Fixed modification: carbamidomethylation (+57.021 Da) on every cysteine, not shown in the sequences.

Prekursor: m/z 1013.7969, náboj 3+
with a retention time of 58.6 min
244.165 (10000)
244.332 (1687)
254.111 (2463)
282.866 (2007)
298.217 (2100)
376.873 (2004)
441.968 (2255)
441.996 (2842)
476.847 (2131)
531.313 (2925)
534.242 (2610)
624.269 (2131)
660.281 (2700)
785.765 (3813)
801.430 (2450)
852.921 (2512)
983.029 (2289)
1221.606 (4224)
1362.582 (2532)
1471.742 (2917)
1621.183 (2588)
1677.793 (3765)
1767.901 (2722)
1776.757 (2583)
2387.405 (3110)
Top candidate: EKSEDAPSTAVSCPTEESTTMQAATSVPK
Match probability: 0.60
Peak labels: 244.165 (y2) | 1221.606 (y12) | 1677.793 (y16) | 531.313 (y5) | 660.281 (b6) | 1362.582 (b13)

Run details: The sample was taken from Sparus aurata. The sample: material: skin mucus; treatment: hypoxia. The digesting enzyme was trypsin. Acquisition instrument: Q Exactive.